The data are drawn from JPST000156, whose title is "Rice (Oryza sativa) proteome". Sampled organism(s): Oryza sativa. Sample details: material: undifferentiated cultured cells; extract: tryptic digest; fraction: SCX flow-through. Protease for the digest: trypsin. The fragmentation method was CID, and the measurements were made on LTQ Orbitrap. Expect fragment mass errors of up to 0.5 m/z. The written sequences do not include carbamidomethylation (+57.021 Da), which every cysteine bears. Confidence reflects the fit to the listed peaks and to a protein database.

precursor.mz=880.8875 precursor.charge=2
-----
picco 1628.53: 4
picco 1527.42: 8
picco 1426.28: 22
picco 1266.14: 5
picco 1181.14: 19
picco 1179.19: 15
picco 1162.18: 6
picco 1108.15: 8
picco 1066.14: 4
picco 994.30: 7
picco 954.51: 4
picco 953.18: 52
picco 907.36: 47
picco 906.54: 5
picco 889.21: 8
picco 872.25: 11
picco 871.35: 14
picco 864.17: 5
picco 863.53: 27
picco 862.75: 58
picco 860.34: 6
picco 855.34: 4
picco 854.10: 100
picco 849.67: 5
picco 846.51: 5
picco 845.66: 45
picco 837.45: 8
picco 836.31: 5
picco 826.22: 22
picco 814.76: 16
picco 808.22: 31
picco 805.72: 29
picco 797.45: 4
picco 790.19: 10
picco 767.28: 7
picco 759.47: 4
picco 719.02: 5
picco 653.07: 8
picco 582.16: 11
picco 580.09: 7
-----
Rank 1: YTSDIDIVSNASCTTN
Conf.: 99%
Other possibilities: none
Chemical formula: C71H113N19O31S; Calculated mass: 1759.7571 Da; Mass error: +1.9 ppm; Matched intensity: 57%; From protein: Glyceraldehyde-3-phosphate dehydrogenase 1, cytosolic (GAPC1, Q0J8A4); Protein positions: 142-157; Organism: Oryza sativa; Neutral mass: 1759.760 Da; Residues the ladder does not order: Y1-I5, S12-C13
Interpreted peaks: 580.09 is b5, 582.16 is y5, 653.07 is y6, 767.28 is y7, 790.19 is b7-H2O, 808.22 is b7, 836.31 is y8-H2O, 854.10 is y8, 889.21 is b8-H2O, 907.36 is b8, 953.18 is y9, 994.30 is b9, 1066.14 is y10, 1108.15 is b10, 1162.18 is b11-NH3, 1179.19 is b11, 1181.14 is y11, 1426.28 is b13, 1527.42 is b14, 1628.53 is b15